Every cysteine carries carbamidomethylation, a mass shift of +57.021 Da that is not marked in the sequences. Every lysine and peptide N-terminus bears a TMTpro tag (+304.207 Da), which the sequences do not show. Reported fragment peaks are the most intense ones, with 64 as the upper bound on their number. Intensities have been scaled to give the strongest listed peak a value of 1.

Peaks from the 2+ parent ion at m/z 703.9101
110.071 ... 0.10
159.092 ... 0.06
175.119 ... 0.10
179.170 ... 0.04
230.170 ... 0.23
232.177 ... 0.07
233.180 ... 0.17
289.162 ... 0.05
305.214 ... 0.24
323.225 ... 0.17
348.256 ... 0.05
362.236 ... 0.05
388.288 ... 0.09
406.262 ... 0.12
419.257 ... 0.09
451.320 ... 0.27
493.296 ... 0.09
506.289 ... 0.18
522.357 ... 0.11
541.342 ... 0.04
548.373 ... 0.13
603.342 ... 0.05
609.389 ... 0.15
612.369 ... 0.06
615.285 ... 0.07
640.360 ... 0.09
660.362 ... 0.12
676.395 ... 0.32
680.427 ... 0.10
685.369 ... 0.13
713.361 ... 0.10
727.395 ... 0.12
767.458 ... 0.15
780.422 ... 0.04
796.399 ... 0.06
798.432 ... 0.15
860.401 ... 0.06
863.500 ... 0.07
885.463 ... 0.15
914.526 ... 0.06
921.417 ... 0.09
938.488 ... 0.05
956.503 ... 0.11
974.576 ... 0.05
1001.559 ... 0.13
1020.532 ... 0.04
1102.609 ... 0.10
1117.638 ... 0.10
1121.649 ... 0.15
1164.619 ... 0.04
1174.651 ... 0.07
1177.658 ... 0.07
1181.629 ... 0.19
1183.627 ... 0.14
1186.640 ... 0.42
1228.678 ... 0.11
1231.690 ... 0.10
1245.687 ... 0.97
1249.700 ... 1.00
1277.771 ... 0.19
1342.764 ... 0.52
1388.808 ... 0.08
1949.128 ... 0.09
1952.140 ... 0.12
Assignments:
451.320  y1 +K
522.357  y2 +A
609.389  y3 +S
680.427  y4 +A
767.458  y5 +S
914.526  y6 +F
1001.559  y7 +S
406.262  b1 +T
493.296  b2 +S
640.360  b3 +F
727.395  b4 +S
798.432  b5 +A
885.463  b6 +S
956.503  b7 +A
780.422  b5-H2O
938.488  b7-H2O
612.369  a3
305.214  tag ion
Proposed sequence: TSFSASAK - confident, 99%
Mods: only the fixed ones
Elemental formula: C50[13C]14H105N11[15N]4O19
Calculated mass: 1405.8062 Da
Share of listed intensity explained: 23%
Backbone bonds with an ion: 7 of 7
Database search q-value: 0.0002
Protein match: Netrin receptor DCC (Dcc, Q63155)
Taxon: Rattus norvegicus
Order not fixed by the main ion series: none

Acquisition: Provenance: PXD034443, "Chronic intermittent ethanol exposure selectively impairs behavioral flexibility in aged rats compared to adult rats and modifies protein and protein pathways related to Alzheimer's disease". Species: Rattus norvegicus. Sample details: material: hippocampus; time: aged (70 weeks old at start); tmt mix: ethanol gavage and water gavage rats; fraction: 10. The proteins were cleaved with trypsin. Acquisition was done on Q Exactive HF.